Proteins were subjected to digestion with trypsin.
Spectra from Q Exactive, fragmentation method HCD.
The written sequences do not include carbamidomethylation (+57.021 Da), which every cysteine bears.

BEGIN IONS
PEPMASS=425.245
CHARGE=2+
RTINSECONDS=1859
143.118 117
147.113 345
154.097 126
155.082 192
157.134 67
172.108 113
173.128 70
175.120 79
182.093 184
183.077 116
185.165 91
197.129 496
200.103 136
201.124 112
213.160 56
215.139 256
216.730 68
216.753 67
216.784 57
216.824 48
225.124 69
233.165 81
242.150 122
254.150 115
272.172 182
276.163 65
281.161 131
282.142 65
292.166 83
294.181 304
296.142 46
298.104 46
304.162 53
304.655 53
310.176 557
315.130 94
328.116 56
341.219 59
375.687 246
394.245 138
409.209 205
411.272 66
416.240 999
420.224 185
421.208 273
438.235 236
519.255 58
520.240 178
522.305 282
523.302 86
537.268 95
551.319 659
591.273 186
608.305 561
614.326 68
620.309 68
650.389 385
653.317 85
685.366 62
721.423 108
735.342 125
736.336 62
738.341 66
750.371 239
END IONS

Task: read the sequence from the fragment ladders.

The precursor appears at m/z 425.245 with charge 2+; its neutral mass is 848.475 Da.

y series, C-terminal residue first, counted from water plus a proton (19.018):
y1 147.113: +128.095 = K
y2 310.176: +163.063 = Y
y3 438.235: +128.059 = Q
y4 551.319: +113.084 = L/I
y5 650.389: +99.070 = V
y6 721.423: +71.034 = A
Spacing between the final y ion and MH+: 128.06 = Q

The matching sequence is QAVLQYK, which has a calculated mass of 848.476 Da. The mass differences alone cannot distinguish L from I.

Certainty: near certain
What each peak is: 147.113: y1 | 172.108: a2 | 182.093: b2-H2O | 183.077: b2-NH3 | 185.165: int. VL-CO | 200.103: b2 | 213.160: int. VL | 242.150: int. LQ | 276.163: y4²⁺ | 281.161: b3-H2O | 282.142: b3-NH3 | 292.166: y2-H2O | 310.176: y2 | 341.219: int. VLQ | 394.245: b4-H2O | 416.240: precursor-H2O²⁺ | 420.224: y3-H2O | 421.208: y3-NH3 | 438.235: y3 | 522.305: b5-H2O | 551.319: y4 | 650.389: y5 | 685.366: b6-H2O | 721.423: y6